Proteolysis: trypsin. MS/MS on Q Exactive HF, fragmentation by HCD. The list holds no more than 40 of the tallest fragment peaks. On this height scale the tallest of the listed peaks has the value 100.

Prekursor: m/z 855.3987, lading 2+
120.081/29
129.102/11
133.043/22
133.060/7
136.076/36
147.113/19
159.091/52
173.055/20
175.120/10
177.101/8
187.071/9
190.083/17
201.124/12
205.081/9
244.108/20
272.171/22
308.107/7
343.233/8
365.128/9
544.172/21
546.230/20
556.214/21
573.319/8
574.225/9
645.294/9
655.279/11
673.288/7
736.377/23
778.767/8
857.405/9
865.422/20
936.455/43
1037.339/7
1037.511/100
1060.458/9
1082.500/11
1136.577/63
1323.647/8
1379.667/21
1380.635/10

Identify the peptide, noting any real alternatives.
GSGEGWVTAEYGMLPR
ID confidence: 0.99

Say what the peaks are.
1037.511: y9+; 1136.577: y10+; 159.091: W immonium; 936.455: y8+; 136.076: Y immonium; 736.377: y6+; 272.171: y2+; 556.214: b6-H2O+; 1379.667: y12+; 244.108: int. GW; 865.422: y7+; 546.230: a6+; 201.124: int. VT; 655.279: b7-H2O+; 175.120: y1+; 574.225: b6+; 645.294: a7+; 187.071: int. GE; 573.319: y5+; 673.288: b7+

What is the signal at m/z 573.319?
Peak at m/z 573.319, assigned y5+: the last 5 residues (GMLPR), charge 1+.

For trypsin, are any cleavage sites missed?
No, none.

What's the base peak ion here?
m/z 1037.511 represents y9+, namely the last 9 residues (TAEYGMLPR), charge 1+.

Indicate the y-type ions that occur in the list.
y1, y2, y5, y6, y7, y8, y9, y10 and y12.